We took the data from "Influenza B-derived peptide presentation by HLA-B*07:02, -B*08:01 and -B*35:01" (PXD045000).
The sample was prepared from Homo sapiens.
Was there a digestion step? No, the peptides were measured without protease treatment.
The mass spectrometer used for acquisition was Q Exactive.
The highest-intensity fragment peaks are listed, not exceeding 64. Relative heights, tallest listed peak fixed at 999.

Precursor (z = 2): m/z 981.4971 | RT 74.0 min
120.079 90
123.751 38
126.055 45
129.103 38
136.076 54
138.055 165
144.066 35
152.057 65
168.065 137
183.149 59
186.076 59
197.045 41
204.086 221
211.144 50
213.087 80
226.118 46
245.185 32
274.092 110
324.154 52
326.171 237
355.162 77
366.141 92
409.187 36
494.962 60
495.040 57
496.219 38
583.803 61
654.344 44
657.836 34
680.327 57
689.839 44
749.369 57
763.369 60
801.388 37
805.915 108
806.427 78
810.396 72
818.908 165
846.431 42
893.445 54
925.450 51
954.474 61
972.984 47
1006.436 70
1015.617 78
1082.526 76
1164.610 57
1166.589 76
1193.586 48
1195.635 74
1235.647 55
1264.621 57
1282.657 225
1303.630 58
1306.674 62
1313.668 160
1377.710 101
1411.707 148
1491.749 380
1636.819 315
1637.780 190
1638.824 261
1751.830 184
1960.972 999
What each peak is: 324.154 [y3], 954.474 [y9], 1082.526 [y10], 1195.635 [y11], 1282.657 [y12], 1411.707 [y13], 1636.819 [y15], 818.908 [y15(2+)], 1751.830 [y16], 211.144 [b2], 326.171 [b3], 680.327 [b6], 1164.610 [b10], 1235.647 [b11], 1306.674 [b12], 1377.710 [b13], 1491.749 [b14], 1638.824 [b15], 893.445 [b16(2+)], 1264.621 [y12-18], 810.396 [y15-17(2+)], 183.149 [a2], 972.984 [precursor-17(2+)], 213.087 [internal-PD], 226.118 [internal-PQ], 355.162 [internal-PQE], 409.187 [internal-NFF], 496.219 [internal-NFFS], 120.079 [imm F]
ID: LPDPQESIQRAAANFFSA (confidence 99%)
Mods: none | Molecular formula: C87H132N24O28 | Monoisotopic mass: 1960.9643 Da | Taxon: Bos taurus | Measured neutral mass: 1960.980 Da | Residues the ladder does not order: L1-P2, P4-Q5, S17-A18